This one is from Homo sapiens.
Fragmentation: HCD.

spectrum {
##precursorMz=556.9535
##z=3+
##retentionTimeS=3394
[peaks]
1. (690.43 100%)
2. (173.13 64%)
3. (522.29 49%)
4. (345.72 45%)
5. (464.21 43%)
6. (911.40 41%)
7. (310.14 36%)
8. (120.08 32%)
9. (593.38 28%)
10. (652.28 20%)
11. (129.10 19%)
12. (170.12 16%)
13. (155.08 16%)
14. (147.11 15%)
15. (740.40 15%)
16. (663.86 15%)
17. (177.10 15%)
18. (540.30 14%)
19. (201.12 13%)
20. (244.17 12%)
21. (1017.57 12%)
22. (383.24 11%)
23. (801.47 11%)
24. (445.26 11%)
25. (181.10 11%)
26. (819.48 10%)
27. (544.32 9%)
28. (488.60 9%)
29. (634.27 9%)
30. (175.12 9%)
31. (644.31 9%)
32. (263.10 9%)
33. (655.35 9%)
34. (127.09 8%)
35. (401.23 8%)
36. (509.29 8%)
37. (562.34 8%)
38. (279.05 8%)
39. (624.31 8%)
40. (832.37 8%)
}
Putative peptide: MGPGPPDPTEPPLHVK [0.90]
PTMs: none | Formula: C75H117N19O22S | Source protein: Krueppel-like factor 1 (KLF1, Q13351) | Precursor neutral mass: 1667.839 Da | Order not fixed by the main ion series: M1-G4, P5-D7, P8-T9, P12-L13, H14-V15
Interpreted peaks: 129.10 [y1-H2O], 147.11 [y1], 310.14 [internal PPD], 345.72 [y6++], 383.24 [y3], 401.23 [y7-H2O++], 445.26 [internal PPLH], 464.21 [internal PGPPD], 509.29 [y9++], 544.32 [internal PPLHV], 593.38 [y5], 634.27 [b7-H2O], 652.28 [b7], 663.86 [y12++], 690.43 [y6], 801.47 [y7-H2O], 819.48 [y7], 832.37 [b9-H2O], 1017.57 [y9]